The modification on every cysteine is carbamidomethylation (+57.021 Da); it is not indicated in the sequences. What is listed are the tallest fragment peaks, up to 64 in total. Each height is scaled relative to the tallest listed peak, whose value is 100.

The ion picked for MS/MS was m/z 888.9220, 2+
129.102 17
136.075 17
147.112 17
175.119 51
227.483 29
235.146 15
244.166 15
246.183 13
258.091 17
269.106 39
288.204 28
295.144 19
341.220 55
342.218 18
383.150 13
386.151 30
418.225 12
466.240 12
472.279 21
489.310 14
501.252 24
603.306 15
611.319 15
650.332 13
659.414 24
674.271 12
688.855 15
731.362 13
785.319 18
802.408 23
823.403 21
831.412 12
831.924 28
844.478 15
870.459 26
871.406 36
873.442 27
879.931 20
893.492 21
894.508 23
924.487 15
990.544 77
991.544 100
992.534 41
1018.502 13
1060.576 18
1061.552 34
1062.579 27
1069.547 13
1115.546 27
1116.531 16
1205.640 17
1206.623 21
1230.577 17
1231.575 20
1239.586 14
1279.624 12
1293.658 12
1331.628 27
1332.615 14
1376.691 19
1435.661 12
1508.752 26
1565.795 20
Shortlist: {"STSGLTN(deam)GNAAAQGQWGR": "very likely", "STSGLTNGN(deam)AAAQGQWGR": "long shot"}
Modifications: deamidation on N7
Chemical formula: C72H113N25O28
Bond coverage: 10 of 17
Protein match: 7-dehydrocholesterol reductase (DHCR7, Q5E9J5)
Protein positions: 14-31
Residues whose order the peaks leave open: S1-L5, G8-A10, W16-G17
Fragment assignments under the best match: [(175.119, "y1"), (418.225, "y3"), (603.306, "y5"), (731.362, "y6"), (802.408, "y7"), (873.442, "y8"), (879.931, "parent-H2O++"), (1115.546, "y11"), (1230.577, "y12"), (1231.575, "b14"), (1331.628, "y13")]

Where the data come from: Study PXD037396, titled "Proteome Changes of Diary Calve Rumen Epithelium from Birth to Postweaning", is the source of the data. This one is from Bos taurus. Recorded for this sample: strain: Holstein; material: rumen epithelium. The peptides come from proteins digested with trypsin. Peptides were fragmented with HCD and the spectra were recorded on Q Exactive HF.